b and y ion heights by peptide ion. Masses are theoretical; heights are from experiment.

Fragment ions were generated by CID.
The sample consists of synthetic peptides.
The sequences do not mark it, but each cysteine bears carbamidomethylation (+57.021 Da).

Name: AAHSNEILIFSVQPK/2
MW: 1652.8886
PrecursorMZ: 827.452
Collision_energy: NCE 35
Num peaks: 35
244.17 6 y2
280.14 7 b3
362.17 1 b7^2
367.17 4 b4
372.22 5 y3
466.28 1 y8^2
471.29 4 y4
475.26 1 b9^2
481.22 3 b5
548.79 1 b10^2
558.32 27 y5
587.35 1 y10^2
592.31 3 b11^2
610.26 18 b6
641.84 1 b12^2
644.37 1 y11^2
705.39 48 y6
723.34 26 b7
754.40 2 b14^2
756.41 100 y13^2
791.93 7 y14^2
818.48 97 y7
836.43 16 b8
931.56 38 y8
949.51 37 b9
1044.65 28 y9
1096.58 21 b10
1173.69 11 y10
1183.61 5 b11
1282.68 5 b12
1287.73 16 y11
1374.76 24 y12
1410.74 21 b13
1507.79 1 b14
1511.82 1 y13

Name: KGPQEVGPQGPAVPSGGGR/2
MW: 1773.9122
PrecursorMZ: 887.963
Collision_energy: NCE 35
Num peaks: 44
283.18 2 b3
289.16 1 y3
346.18 3 y4
399.22 1 y9^2
411.24 2 b4
433.22 2 y5
461.24 1 b9^2
530.27 89 y6
538.28 1 b11^2
540.28 6 b5
540.28 6 y12^2
568.79 2 y13^2
618.33 1 y14^2
623.33 1 b13^2
629.34 11 y7
639.35 18 b6
696.37 11 b7
700.37 2 y8
715.38 1 b15^2
772.40 1 b17^2
793.42 3 b8
795.41 16 y17^2
797.43 19 y9
800.91 1 b18^2
823.92 24 y18^2
854.45 27 y10
921.48 9 b9
978.50 8 b10
982.51 3 y11
1075.55 1 b11
1079.56 46 y12
1136.58 100 y13
1146.59 6 b12
1235.65 38 y14
1245.66 63 b13
1342.71 1 b14
1364.69 9 y15
1429.74 1 b15
1486.76 1 b16
1492.75 2 y16
1543.79 1 b17
1589.80 1 y17
1600.81 2 b18
1646.82 2 y18

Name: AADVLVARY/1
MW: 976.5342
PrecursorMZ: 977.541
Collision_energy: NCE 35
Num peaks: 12
338.18 1 y2
357.18 2 b4
409.22 2 y3
470.26 6 b5
508.29 5 y4
569.33 4 b6
621.37 2 y5
640.37 2 b7
720.44 100 y6
796.47 30 b8
835.47 6 y7
906.50 1 y8

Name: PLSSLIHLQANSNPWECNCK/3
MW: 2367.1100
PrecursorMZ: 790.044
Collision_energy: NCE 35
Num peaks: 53
298.18 1 b3
307.14 1 y2
355.63 1 y5^2
374.72 1 b7^2
385.21 2 b4
421.19 3 y3
431.26 1 b8^2
448.67 1 y6^2
495.29 5 b9^2
497.20 56 y7^2
498.29 11 b5
530.81 4 b10^2
554.22 6 y8^2
581.22 24 y4
587.83 5 b11^2
597.74 3 y9^2
611.38 8 b6
631.35 12 b12^2
654.76 3 y10^2
688.37 50 b13^2
690.28 6 y11^2
710.26 20 y5
736.90 11 b14^2
748.44 9 b7
754.31 11 y12^2
810.85 5 y13^2
829.94 6 b15^2
861.52 6 b8
879.38 17 y14^2
894.46 16 b16^2
896.34 10 y6
935.92 14 y15^2
974.47 3 b17^2
989.58 10 b9
992.46 2 y16^2
993.39 94 y7
1031.49 3 b18^2
1035.98 8 y17^2
1060.61 7 b10
1079.49 100 y18^2
1107.43 12 y8
1111.51 3 b19^2
1136.04 7 y19^2
1174.66 5 b11
1194.47 7 y9
1261.69 6 b12
1308.51 5 y10
1375.73 17 b13
1379.55 3 y11
1472.79 1 b14
1507.61 1 y12
1620.69 1 y13
1658.86 1 b15

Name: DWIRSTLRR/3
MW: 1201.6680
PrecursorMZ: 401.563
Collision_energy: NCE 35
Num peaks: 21
166.11 1 y2^2
175.12 94 y1
222.66 11 y3^2
273.18 8 y4^2
286.15 5 b4^2
302.11 49 b2
316.70 34 y5^2
329.67 2 b5^2
331.22 14 y2
380.19 6 b6^2
394.75 15 y6^2
415.20 1 b3
451.29 100 y7^2
514.79 86 b8^2
544.33 9 y8^2
545.35 3 y4
571.30 13 b4
632.38 4 y5
658.33 3 b5
759.38 6 b6
872.46 6 b7

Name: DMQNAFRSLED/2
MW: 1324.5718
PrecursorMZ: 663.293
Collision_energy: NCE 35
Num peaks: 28
247.07 2 b2
263.09 12 y2
310.16 1 y5^2
375.13 4 b3
376.17 3 y3
383.69 1 y6^2
419.21 1 y7^2
432.20 1 b7^2
463.20 9 y4
475.71 2 b8^2
476.23 2 y8^2
489.18 4 b4
532.25 13 b9^2
540.26 18 y9^2
560.21 23 b5
596.77 100 b10^2
605.78 6 y10^2
619.30 22 y5
707.28 11 b6
766.37 29 y6
837.41 9 y7
863.38 29 b7
950.41 11 b8
951.45 17 y8
1063.50 63 b9
1079.51 3 y9
1192.54 1 b10
1210.55 1 y10

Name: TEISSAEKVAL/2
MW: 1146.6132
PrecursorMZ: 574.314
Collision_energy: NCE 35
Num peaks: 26
203.14 30 y2
231.10 39 b2
280.18 1 y5^2
302.21 3 y3
315.69 1 y6^2
344.18 19 b3
359.21 1 y7^2
423.71 5 b8^2
430.30 12 y4
431.21 11 b4
459.27 37 y9^2
473.25 33 b9^2
508.77 100 b10^2
518.25 5 b5
523.79 1 y10^2
559.34 19 y5
589.28 5 b6
630.38 21 y6
717.41 26 y7
718.33 18 b7
804.45 62 y8
846.42 14 b8
917.53 50 y9
945.49 87 b9
1016.53 49 b10
1046.57 1 y10

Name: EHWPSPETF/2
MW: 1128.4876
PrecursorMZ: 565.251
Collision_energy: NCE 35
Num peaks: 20
166.09 12 y1
267.11 42 b2
267.13 42 y2
275.62 1 b4^2
319.14 1 b5^2
367.67 1 b6^2
396.18 1 y3
432.19 3 b7^2
453.19 17 b3
482.71 100 b8^2
493.23 51 y4
550.24 6 b4
580.26 5 y5
637.27 39 b5
677.31 12 y6
734.33 2 b6
863.37 52 b7
863.39 52 y7
964.42 39 b8
1000.45 1 y8

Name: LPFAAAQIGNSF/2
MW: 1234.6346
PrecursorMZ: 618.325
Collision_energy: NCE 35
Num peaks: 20
211.14 3 b2
253.12 43 y2
358.21 9 b3
367.16 2 y3
424.18 28 y4
429.25 18 b4
500.29 76 b5
537.27 70 y5
571.32 45 b6
665.33 25 y6
699.38 100 b7
736.36 55 y7
807.40 11 y8
812.47 91 b8
869.49 15 b9
878.44 16 y9
983.53 40 b10
1025.51 3 y10
1070.56 42 b11
1122.56 1 y11

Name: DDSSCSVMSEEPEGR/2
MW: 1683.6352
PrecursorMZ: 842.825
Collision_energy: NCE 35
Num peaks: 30
318.09 1 b3
361.18 1 y3
402.18 1 y7^2
405.13 1 b4
458.24 87 y4
517.23 1 y9^2
560.75 1 y10^2
565.16 2 b5
587.28 49 y5
640.77 2 y11^2
652.19 4 b6
684.28 4 y12^2
716.32 26 y6
727.80 12 y13^2
751.26 13 b7
785.31 7 y14^2
803.35 83 y7
882.30 13 b8
934.39 100 y8
969.33 5 b9
1033.46 16 y9
1098.37 13 b10
1120.49 25 y10
1227.41 43 b11
1280.52 11 y11
1324.47 1 b12
1367.56 3 y12
1453.51 5 b13
1454.59 2 y13
1510.53 2 b14